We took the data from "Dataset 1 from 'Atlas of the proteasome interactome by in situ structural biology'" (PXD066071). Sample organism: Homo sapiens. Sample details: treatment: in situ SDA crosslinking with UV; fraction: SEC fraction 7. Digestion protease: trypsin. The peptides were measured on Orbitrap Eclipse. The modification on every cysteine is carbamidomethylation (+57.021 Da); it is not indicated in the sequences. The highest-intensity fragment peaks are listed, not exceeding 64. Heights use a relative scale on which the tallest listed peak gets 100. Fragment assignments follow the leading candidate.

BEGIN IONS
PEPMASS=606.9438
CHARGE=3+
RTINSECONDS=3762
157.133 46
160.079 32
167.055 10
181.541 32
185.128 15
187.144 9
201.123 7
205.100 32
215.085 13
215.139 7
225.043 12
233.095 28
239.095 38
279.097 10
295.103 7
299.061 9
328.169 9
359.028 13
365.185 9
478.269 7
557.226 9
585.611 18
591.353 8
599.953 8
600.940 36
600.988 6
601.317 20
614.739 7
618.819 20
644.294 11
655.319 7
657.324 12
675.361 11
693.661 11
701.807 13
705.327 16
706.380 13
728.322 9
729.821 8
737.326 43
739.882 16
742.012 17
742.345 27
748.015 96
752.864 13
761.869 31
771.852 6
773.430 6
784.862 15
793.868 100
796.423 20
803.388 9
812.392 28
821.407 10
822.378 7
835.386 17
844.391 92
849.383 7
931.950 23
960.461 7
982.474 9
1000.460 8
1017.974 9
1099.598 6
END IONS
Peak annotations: 365.185 = y3, 478.269 = y4, 591.353 = y5, 706.380 = y6, 821.407 = y7, 644.294 = y11 2+, 701.807 = y12 2+, 737.326 = y13 2+, 793.868 = y14 2+, 844.391 = y15 2+, 233.095 = b2, 201.123 = y2-NH3, 705.327 = y13-CH4SO 2+, 728.322 = y13-H2O 2+, 761.869 = y14-CH4SO 2+, 784.862 = y14-H2O 2+, 812.392 = y15-CH4SO 2+, 835.386 = y15-H2O 2+, 215.085 = b2-H2O, 328.169 = b3-H2O, 205.100 = a2, 585.611 = prec-CH4SO 3+, 600.940 = prec-H2O 3+
Possible sequences:
* MTLADDVTLDDLIM[Oxidation]AK with a calcium ion in place of two protons (+37.947 Da); the site is not settled | 0.90
Precursor neutral mass: 1817.810 Da